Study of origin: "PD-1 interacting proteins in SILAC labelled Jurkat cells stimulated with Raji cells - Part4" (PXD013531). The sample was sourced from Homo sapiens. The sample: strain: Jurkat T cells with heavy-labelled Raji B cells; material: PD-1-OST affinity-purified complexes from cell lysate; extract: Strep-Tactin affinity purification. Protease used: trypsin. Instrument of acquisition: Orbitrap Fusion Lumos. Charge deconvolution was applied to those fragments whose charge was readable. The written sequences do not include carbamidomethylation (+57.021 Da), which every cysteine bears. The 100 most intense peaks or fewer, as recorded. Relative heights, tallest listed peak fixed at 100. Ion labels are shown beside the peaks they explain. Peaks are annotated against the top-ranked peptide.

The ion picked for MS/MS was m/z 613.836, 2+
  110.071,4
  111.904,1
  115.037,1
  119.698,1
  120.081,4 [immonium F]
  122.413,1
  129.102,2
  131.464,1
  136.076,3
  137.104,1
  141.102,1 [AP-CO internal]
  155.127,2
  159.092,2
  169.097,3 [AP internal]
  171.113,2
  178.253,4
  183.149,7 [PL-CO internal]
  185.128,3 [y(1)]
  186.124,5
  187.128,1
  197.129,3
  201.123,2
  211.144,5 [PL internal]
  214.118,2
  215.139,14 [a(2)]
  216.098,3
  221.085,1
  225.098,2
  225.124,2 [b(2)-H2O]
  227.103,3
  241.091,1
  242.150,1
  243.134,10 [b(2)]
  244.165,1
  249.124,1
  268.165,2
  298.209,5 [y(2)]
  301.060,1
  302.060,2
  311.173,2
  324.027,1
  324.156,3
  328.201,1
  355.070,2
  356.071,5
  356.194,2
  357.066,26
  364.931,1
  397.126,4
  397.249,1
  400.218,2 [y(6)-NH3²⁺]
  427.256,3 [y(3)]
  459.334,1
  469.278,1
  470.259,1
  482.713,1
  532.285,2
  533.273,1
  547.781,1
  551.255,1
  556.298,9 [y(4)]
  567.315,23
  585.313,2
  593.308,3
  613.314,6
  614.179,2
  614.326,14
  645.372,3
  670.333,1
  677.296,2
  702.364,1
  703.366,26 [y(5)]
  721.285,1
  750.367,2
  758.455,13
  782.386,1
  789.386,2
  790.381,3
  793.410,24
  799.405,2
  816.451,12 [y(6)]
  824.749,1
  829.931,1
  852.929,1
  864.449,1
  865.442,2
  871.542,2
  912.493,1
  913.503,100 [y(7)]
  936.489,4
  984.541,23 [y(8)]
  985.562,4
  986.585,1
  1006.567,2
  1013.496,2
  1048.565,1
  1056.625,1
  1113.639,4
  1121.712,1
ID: ELAPLFEELR[Label:13C(6)15N(4)]
Assignment confidence: secure
Modified residues: a heavy SILAC label on R10
Matched intensity: 48%
Bonds covered: 8 of 9
Taxon: Homo sapiens
Measured neutral mass: 1225.657 Da